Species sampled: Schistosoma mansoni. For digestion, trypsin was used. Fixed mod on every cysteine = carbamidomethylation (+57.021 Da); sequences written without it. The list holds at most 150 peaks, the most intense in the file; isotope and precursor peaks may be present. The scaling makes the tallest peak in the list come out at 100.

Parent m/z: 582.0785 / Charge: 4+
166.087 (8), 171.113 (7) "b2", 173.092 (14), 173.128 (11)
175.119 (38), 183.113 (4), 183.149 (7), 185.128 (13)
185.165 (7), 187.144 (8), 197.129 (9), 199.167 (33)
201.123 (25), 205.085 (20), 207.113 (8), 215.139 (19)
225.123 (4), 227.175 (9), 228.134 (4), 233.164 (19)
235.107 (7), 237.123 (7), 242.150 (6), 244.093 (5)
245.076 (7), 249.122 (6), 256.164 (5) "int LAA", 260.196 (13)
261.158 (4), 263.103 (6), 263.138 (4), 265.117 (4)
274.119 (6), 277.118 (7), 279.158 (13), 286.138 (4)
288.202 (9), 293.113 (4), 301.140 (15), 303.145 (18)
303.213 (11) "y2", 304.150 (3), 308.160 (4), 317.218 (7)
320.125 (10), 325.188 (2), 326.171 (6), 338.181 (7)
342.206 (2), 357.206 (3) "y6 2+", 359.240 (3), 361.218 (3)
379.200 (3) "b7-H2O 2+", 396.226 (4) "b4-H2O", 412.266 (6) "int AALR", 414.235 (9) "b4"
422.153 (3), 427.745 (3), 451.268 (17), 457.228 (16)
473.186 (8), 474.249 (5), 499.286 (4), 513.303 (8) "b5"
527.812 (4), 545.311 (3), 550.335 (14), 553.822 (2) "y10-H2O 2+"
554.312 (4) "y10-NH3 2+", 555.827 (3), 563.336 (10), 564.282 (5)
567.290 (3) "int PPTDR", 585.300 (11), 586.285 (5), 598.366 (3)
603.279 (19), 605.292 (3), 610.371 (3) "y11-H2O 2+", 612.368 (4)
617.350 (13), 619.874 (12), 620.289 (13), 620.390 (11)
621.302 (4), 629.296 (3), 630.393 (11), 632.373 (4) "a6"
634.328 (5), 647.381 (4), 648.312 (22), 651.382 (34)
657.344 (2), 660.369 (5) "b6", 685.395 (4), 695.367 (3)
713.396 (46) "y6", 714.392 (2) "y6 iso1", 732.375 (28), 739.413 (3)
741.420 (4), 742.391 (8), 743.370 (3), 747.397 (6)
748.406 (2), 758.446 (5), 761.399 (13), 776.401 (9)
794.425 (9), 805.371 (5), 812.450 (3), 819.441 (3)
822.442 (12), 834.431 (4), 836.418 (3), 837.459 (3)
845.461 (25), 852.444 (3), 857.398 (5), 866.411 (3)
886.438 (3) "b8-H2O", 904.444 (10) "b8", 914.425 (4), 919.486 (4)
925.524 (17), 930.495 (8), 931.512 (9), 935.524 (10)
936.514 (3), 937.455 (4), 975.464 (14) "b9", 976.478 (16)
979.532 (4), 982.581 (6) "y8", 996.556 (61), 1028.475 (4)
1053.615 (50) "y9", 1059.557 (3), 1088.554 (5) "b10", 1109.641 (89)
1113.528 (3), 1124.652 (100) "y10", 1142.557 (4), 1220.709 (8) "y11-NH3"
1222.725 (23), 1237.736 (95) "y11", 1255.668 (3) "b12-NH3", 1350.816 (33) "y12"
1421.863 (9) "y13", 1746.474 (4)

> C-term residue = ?
K, lysine.

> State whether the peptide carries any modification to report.
No modifications to list.

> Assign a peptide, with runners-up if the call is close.
GLKDVFDEAILAALRPPTDRK, high, 99%

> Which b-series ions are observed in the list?
b2, b4, b5, b6, b8, b9 and b10.

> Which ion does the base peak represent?
The identity of the m/z 1124.652 peak is y10: the last 10 residues (AALRPPTDRK), charge 1+.

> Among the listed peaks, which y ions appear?
y2, y6, y8, y9, y10, y11, y12 and y13.